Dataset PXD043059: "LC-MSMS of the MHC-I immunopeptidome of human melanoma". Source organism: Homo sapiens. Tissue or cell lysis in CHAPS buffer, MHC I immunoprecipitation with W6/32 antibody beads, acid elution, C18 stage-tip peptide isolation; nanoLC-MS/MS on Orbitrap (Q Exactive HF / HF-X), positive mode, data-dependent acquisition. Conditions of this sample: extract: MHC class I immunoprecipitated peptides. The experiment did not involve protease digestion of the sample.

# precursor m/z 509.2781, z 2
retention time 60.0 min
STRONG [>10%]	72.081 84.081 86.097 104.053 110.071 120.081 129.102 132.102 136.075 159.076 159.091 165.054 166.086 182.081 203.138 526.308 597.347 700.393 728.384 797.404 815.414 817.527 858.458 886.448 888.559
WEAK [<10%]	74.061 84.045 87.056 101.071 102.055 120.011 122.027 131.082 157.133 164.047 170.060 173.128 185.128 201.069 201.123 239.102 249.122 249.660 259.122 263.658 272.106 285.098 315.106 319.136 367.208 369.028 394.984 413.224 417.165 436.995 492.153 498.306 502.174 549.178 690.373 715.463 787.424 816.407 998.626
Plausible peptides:
1. RQQIAMSAI (prob. 0.99)
Mods: none | Chemical formula: C42H76N14O13S | Calculated monoisotopic mass: 1016.5437 Da | Precursor error: -2.0 ppm | Explained intensity: 51% | Bond coverage: 6 of 8 | From protein: Citron Rho-interacting kinase (CIT, O14578) | Position in protein: 1311-1319 | Taxon: Homo sapiens
Explained peaks:
132.102: y1
203.138: y2
413.224: b3
526.308: b4
263.658: b4(2+)
597.347: b5
728.384: b6
815.414: b7
886.448: b8
185.128: y2-18
797.404: b7-18
700.393: a6
787.424: a7
858.458: a8
131.082: internal SA-28
159.076: internal SA
84.045: imm(Q-17)
86.097: imm(L/I)
101.071: imm(Q)
104.053: imm(M)